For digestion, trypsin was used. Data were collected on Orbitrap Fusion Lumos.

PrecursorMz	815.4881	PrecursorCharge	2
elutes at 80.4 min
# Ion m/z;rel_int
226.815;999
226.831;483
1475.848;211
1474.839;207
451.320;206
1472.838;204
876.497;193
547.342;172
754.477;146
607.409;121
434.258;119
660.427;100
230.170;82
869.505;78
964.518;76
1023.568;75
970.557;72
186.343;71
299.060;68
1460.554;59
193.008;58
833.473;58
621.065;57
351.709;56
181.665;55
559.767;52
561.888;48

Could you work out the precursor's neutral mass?
1628.962 Da. Working: subtract the proton mass 1.00728 from the m/z, then multiply by 2.

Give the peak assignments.
mz,ion
434.258,b1
451.320,y1
547.342,b2
607.409,y3
660.427,b3
754.477,y4
869.505,y5
876.497,b5
970.557,y6
1023.568,b6

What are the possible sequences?
1) [TMTpro]-ELITDFGVK[TMTpro] | 0.99

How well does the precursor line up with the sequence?
The calculated value is m/z 815.4890, and the resulting error is -1.1 ppm.

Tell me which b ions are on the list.
b1, b2, b3, b5 and b6.

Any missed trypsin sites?
No, none.